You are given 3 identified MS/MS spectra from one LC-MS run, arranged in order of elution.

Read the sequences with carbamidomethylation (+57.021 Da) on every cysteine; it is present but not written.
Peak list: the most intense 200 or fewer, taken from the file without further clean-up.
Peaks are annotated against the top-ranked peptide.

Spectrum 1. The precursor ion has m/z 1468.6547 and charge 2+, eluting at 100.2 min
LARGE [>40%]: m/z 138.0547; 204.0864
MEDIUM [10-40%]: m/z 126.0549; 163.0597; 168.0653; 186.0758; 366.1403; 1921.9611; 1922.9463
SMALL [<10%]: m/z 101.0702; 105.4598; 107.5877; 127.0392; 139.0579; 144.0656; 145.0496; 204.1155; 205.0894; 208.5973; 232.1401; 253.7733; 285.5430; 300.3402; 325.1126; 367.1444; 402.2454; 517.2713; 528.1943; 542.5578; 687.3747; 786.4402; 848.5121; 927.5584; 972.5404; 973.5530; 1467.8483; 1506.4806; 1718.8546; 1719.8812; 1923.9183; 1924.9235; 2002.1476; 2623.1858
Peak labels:
101.07  immonium Q
138.05  HexNAc fragment
139.06  HexNAc fragment M+1
144.07  HexNAc fragment
168.07  HexNAc-2H2O
186.08  HexNAc-H2O
204.09  HexNAc
205.09  HexNAc M+1
232.14  y2
366.14  HexHexNAc
367.14  HexHexNAc M+1
402.25  y4
517.27  y5
528.19  Hex2HexNAc
687.37  y7
786.44  y8
972.54  y10
1718.85  Y0
1921.96  Y1
What it could be:
1. NNQYN[Glycan:HexNAc2Hex5]ISVVAVDAVGR via the M+1 peak	90%
Modifications: an N-glycan of composition HexNAc2Hex5 on N5 | Calculated mass: 2934.2976 Da | Matched intensity: 76% | Protein's organism: Homo sapiens | Neutral mass: 2935.295 Da (M+1 peak)

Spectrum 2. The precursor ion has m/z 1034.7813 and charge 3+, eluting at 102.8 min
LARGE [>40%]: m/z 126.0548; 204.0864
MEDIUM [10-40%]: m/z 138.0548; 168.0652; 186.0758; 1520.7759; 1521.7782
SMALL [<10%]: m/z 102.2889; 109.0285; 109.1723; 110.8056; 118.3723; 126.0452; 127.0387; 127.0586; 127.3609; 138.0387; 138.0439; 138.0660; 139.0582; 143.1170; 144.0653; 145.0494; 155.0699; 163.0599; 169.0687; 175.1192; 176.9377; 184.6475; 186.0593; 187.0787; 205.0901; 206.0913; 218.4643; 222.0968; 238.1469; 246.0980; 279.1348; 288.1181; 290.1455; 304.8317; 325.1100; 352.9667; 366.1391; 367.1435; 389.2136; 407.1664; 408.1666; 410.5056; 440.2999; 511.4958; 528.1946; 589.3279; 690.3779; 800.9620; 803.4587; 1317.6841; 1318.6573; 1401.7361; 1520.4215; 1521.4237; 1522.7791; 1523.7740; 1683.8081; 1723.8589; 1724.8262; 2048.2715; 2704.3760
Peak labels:
138.05  HexNAc fragment
139.06  HexNAc fragment M+1
144.07  HexNAc fragment
168.07  HexNAc-2H2O
169.07  HexNAc-2H2O M+1
175.12  y1
186.08  HexNAc-H2O
187.08  HexNAc-H2O M+1
204.09  HexNAc
205.09  HexNAc M+1
206.09  HexNAc M+2
366.14  HexHexNAc
367.14  HexHexNAc M+1
389.21  y3
528.19  Hex2HexNAc
690.38  y6
1317.68  Y0
1520.78  Y1
1521.78  Y1 M+1
1522.78  Y1 M+2
1523.77  Y1 M+3
1723.86  Y2
What it could be:
1. TGEIN[Glycan:HexNAc4Hex6]ITSIVDR	90%
Modifications: an N-glycan of composition HexNAc4Hex6 on N5 | Calculated mass: 3101.3280 Da | Matched intensity: 73% | Protein's organism: Homo sapiens | Neutral mass: 3101.322 Da

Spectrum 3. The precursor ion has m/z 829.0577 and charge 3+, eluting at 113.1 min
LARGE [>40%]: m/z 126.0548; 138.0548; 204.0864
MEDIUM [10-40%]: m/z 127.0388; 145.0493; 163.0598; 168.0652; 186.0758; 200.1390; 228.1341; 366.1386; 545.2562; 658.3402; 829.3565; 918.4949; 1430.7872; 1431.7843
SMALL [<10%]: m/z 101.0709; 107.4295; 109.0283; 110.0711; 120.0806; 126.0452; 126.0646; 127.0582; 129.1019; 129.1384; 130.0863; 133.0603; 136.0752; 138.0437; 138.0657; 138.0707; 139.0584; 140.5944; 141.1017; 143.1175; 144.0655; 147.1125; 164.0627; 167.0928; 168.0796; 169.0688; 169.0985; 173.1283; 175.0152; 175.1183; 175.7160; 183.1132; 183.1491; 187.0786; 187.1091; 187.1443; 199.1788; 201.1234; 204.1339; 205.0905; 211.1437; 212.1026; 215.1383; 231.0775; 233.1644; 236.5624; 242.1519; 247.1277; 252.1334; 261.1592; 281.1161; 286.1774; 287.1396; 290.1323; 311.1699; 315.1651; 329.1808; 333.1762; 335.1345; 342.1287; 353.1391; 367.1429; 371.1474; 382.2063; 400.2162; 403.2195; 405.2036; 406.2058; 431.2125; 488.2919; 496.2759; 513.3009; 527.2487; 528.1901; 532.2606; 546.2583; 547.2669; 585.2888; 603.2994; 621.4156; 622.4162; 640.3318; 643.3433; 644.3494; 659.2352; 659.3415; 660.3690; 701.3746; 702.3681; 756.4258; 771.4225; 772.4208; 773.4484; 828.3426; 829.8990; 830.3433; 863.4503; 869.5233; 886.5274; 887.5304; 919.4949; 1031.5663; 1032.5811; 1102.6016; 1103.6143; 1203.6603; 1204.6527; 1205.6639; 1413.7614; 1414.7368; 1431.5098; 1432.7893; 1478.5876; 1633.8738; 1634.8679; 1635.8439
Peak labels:
120.08  immonium F
129.10  y1-H2O
138.05  HexNAc fragment
139.06  HexNAc fragment M+1
144.07  HexNAc fragment
147.11  y1
168.07  HexNAc-2H2O
169.07  HexNAc-2H2O M+1
183.15  int. LP-CO
186.08  HexNAc-H2O
187.08  HexNAc-H2O M+1
187.14  int. IT-CO
200.14  a2
204.09  HexNAc
204.13  y2
205.09  HexNAc M+1
211.14  int. LP
215.14  int. IT
228.13  b2
233.16  int. IF-CO
261.16  int. IF
286.18  int. ITA
311.17  b3-H2O
315.17  y3-H2O
329.18  b3
333.18  y3
342.13  int. PDE
366.14  HexHexNAc
367.14  HexHexNAc M+1
382.21  b4-H2O
400.22  b4
513.30  b5
527.25  y5-H2O
528.19  Hex2HexNAc
545.26  y5
546.26  y5 M+1
547.27  y5 M+2
643.34  b6-NH3
644.35  b6-NH3 M+1
658.34  y6
659.34  y6 M+1
660.37  b6
771.42  y7
772.42  y7 M+1
773.45  b7
886.53  b8
887.53  b8 M+1
918.49  y8
919.49  y8 M+1
1031.57  y9
1102.60  y10
1103.61  y10 M+1
1203.66  y11
1430.79  Y0
1431.78  Y0 M+1
1432.79  Y0 M+2
1633.87  Y1
1634.87  Y1 M+1
What it could be:
1. N[Glycan:HexNAc2Hex4]ITAIFILPDEGK	90%
Modifications: an N-glycan of composition HexNAc2Hex4 on N1 | Calculated mass: 2484.1517 Da | Matched intensity: 65% | Protein's organism: Homo sapiens | Neutral mass: 2484.151 Da

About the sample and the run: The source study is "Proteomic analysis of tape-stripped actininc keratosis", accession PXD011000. The sample analysed here came from Homo sapiens. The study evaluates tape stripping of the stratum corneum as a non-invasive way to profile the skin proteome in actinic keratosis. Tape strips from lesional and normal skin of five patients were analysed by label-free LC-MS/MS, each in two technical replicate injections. Sample details: material: tape-stripped skin stratum corneum; clinical group: normal skin. The proteins were cleaved with trypsin. Instrument: Q Exactive, HCD.